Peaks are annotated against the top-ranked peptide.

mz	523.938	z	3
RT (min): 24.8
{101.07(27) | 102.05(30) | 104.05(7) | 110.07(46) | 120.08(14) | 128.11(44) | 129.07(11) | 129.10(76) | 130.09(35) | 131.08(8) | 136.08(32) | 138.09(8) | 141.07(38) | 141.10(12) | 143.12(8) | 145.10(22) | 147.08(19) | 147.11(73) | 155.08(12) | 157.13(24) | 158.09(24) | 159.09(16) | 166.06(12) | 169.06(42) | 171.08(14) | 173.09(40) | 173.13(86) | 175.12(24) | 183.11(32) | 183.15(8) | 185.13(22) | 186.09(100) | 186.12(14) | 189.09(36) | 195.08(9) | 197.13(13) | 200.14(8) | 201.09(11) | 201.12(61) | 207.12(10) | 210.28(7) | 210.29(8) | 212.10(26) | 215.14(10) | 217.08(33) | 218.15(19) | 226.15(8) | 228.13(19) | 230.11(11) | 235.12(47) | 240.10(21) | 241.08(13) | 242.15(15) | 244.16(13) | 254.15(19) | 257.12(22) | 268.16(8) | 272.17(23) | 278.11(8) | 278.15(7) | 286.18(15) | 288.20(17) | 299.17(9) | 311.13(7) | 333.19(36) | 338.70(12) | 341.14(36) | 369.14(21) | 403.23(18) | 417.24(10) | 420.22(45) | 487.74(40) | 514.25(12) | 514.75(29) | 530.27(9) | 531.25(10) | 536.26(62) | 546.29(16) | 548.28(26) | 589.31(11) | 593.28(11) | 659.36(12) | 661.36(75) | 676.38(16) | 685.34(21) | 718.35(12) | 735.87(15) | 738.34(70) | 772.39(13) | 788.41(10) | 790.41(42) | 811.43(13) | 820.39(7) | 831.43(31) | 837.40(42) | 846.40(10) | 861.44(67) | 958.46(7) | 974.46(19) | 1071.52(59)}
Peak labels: 147.11 is y1, 218.15 is y2, 145.10 is y3(2+), 403.23 is y4, 738.34 is y7, 837.40 is y8, 974.46 is y9, 487.74 is y9(2+), 1071.52 is y10, 536.26 is y10(2+), 593.28 is y11(2+), 685.34 is y13(2+), 735.87 is y14(2+), 201.12 is b2, 129.10 is y1-H2O, 130.09 is y1-NH3, 200.14 is y2-H2O, 183.11 is b2-H2O, 254.15 is b3-H2O, 173.13 is a2, 244.16 is a3, 257.12 is NAA internal, 268.16 is TAL-H2O internal, 286.18 is TAL internal, 299.17 is ALN internal, 110.07 is imm(H), 136.08 is imm(Y)
Interpretation: VTALNPHVGYDNAAK
Certainty: very strong, 99%
PTMs: none
Molecular formula: C69H108N20O22
Calculated mass: 1568.7947 Da
Share of listed intensity explained: 38%
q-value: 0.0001
Protein: fumarate hydratase (LOC116294387, A0A6P8HN98)
Termini: one end was not made by the enzyme

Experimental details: Source organism: Actinia fragacea. Sample details: extract: SDT buffer protein extract, trypsin digest. The sample was digested using trypsin. Setup: Q Exactive HF, HCD.